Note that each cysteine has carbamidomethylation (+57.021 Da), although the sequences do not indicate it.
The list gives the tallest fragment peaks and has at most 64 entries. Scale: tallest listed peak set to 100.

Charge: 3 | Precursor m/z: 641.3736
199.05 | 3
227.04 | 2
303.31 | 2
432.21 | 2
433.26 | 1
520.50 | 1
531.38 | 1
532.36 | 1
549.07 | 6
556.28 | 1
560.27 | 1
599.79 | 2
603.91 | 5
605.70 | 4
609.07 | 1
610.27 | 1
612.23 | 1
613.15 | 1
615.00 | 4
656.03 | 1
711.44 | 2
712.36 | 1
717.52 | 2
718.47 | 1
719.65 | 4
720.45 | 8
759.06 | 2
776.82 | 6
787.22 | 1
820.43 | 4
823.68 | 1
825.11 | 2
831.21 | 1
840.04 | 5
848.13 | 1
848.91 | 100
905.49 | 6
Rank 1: IIGSIQTLGPSNLPLDKR
Confidence in the match: 0.99
Calculated mass: 1921.0997 Da
Matched intensity: 72%
Bond coverage: 7 of 17
Source protein: Angiotensin-converting enzyme (ACE, Q10751)
Location: 108-125
Order not shown by the fragments: Q6-T7, G9-R18
Explained peaks: {"848.91": "y16 2+", "776.82": "y14 2+", "905.49": "y17 2+", "549.07": "y10 2+", "603.91": "y17 3+", "605.70": "y11 2+", "820.43": "y15 2+", "719.65": "y13 2+", "199.05": "a2"}

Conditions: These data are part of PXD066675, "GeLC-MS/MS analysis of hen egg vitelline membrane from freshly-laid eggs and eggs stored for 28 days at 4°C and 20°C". The biological source of the sample is Gallus gallus. Conditions of this sample: strain: Lohmann Tradition laying hens; material: egg vitelline membrane; time: 28 days storage; treatment: storage at 20 °C. Digested with trypsin. Instrument for these spectra: LTQ Orbitrap Velos. MS2 resolution: low (0.5 m/z tolerance).